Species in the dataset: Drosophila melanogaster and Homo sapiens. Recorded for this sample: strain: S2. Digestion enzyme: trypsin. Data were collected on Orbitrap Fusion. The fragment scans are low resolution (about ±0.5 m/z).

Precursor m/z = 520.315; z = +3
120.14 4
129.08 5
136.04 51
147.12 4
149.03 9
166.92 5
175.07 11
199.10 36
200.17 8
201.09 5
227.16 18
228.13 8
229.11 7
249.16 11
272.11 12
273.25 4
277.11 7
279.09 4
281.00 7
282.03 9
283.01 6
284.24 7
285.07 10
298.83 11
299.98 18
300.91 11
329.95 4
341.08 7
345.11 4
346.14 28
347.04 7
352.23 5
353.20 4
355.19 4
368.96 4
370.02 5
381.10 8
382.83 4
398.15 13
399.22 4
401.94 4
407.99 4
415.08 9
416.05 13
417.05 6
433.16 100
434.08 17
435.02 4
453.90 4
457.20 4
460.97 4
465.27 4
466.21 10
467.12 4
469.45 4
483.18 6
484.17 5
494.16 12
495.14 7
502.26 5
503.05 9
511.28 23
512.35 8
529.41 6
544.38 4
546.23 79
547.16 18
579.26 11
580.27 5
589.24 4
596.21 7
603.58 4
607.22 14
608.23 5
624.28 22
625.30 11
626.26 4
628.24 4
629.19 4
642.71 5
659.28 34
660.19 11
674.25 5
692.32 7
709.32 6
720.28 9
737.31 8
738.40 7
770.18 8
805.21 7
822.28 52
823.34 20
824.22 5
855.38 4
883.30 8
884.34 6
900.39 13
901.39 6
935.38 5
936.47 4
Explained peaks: 175.07 y1 +R, 346.14 y3 +GN, 433.16 y4 +S, 546.23 y5 +L, 659.28 y6 +L, 822.28 y7 +Y, 935.38 y8 +L, 227.16 b2 +LL, 284.24 b3 +G, 511.28 b5 +LN, 624.28 b6 +L, 900.39 b8 +LY, 272.11 y2-NH3, 415.08 y4-H2O, 416.05 y4-NH3, 494.16 b5-NH3, 199.10 a2, 607.22 b11 2+ or b6-NH3, 136.04 immonium Y, 434.08 y4 M+1, 512.35 b5 M+1, 547.16 y5 M+1, 625.30 b6 M+1, 660.19 y6 M+1, 823.34 y7 M+1, 901.39 b8 M+1
Leading candidate: LLGLNLLYLLSGNR
Confidence: 99%
Lower-ranked matches: n/a
Mods: none; Share of listed intensity explained: 58%; Bond coverage: 10 of 13; Organism: Drosophila melanogaster; Measured neutral mass: 1557.923 Da